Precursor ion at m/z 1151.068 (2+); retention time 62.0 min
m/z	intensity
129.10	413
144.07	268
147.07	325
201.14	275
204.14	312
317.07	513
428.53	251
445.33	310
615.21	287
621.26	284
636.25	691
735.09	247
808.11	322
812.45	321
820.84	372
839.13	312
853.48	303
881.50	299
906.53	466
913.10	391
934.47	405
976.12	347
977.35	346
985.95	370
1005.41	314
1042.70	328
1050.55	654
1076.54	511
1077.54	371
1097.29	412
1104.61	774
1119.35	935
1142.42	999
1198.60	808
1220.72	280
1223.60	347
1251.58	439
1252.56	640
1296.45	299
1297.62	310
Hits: {"NSRYDGQIAVFGSGFQEQLGK": 0.99}
Monoisotopic mass: 2300.1186 Da; Explained intensity: 36%; Observed mass: 2300.121 Da; Residues whose order the peaks leave open: N1-D5, G6-I8, G12-S13, G14-E17, Q18-L19
Explained peaks:
ion	m/z
y1-H2O	129.10
y1	147.07
y2	204.14
y4	445.33
b5	636.25
y8	906.53
b8	934.47
b9	1005.41
y10	1050.55
b10	1104.61
precursor-H2O^2	1142.42
b11	1251.58

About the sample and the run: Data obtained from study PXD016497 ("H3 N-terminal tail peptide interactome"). Sample source (organism): Xenopus laevis. The sample: material: egg extract; extract: biotinylated H3.3 N-terminal tail peptide pull-down, streptavidin beads. The digesting enzyme was trypsin. How were the spectra acquired? On Orbitrap Fusion, using HCD. Fragment masses are of low resolution, good to about 0.5 m/z.